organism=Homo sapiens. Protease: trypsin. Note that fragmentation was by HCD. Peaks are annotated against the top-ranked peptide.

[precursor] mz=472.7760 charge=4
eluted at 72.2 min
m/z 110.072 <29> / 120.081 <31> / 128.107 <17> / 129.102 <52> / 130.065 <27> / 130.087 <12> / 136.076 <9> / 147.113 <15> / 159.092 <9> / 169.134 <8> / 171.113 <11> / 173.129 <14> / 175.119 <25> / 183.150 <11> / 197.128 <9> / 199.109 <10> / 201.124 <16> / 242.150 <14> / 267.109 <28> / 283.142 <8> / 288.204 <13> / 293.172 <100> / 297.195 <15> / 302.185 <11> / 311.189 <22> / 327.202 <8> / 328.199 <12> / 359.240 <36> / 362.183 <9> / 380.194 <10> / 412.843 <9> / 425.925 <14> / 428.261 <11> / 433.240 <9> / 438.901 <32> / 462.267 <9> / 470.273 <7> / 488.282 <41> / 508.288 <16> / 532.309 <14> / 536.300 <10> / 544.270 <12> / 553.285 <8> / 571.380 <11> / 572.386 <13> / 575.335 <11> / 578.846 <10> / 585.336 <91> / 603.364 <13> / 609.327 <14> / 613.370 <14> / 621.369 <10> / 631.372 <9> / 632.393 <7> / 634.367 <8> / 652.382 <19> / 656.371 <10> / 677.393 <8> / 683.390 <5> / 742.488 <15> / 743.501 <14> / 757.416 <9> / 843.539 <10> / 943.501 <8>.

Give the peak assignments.
110.072 = Imm-H, 159.092 = Imm-W, 169.134 = int. PV-CO, 175.119 = y1, 197.128 = int. PV, 267.109 = b2, 288.204 = y2, 293.172 = y5²⁺, 302.185 = b5-H2O²⁺, 311.189 = b5²⁺, 359.240 = y3, 362.183 = b3-H2O, 380.194 = b3, 470.273 = y4-H2O, 488.282 = y4, 508.288 = b4, 536.300 = y9²⁺, 585.336 = y5, 603.364 = b5-H2O, 621.369 = b5, 634.367 = y11²⁺, 652.382 = b11²⁺, 656.371 = y6, 683.390 = int. PVKWTA, 757.416 = y7, 943.501 = y8

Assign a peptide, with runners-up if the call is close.
HEIKLPVKWTAPEAIR
Confidence: 99%
Also possible: -

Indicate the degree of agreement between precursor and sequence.
The calculated value is m/z 472.7755, and the resulting error is +1.0 ppm.